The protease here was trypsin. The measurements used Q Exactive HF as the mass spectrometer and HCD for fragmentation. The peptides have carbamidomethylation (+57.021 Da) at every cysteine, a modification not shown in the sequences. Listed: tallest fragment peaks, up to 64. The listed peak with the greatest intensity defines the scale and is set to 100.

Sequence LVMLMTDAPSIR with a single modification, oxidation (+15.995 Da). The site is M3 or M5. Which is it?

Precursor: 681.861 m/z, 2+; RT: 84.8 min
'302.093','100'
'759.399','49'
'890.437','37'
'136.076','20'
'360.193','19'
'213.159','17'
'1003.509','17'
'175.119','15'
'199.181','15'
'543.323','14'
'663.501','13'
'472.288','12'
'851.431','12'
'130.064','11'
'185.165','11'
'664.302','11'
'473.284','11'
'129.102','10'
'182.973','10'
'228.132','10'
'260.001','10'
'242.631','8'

b3+ at 360.193 and y8+ at 890.437 can be explained by M3 but not by M5. It sits on M3: LVM(ox)LMTDAPSIR.

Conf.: secure
Annotated peaks: y1+ at 175.12, a2+ at 185.17, b2+ at 213.16, b3+ at 360.19, y4+ at 472.29, y5+ at 543.32, y7+ at 759.40, y8+ at 890.44